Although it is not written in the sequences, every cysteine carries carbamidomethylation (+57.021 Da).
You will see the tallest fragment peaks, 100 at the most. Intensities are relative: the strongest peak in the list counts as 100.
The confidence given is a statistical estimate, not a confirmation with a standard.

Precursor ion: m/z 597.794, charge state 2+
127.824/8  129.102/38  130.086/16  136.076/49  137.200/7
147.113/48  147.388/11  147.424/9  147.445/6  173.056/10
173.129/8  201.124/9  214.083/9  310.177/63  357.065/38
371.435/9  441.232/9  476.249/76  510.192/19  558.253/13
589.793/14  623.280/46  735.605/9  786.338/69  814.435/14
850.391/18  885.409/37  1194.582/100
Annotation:
| m/z | ion |
|---|---|
| 129.10 | y1-H2O |
| 130.09 | y1-NH3 |
| 136.08 | imm. Y |
| 147.11 | y1 |
| 173.06 | b2 |
| 310.18 | y2 |
| 476.25 | y7(2+) |
| 510.19 | b5 |
| 623.28 | b6 |
| 786.34 | b7 |
| 814.44 | y6 |
| 885.41 | b8 |
| 1194.58 | precursor |
Top hit: DGAHELYVYK (0.99)
Elemental formula: C55H79N13O17; Calculated mass: 1193.5717 Da; Bonds covered: 8 of 9; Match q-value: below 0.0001; Order taken from the database: D1-G2

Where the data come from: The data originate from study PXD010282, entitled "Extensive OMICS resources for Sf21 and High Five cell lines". Species listed for the study: Spodoptera frugiperda and Trichoplusia ni. Sample details: strain: High Five; material: cells; extract: tryptic peptides, high pH reversed-phase prefractionated; method: MaxQuant Andromeda peak list, HCD FTMS. Proteolytic enzyme: trypsin. Where isotope peaks gave a fragment's charge, it was converted to its singly charged m/z.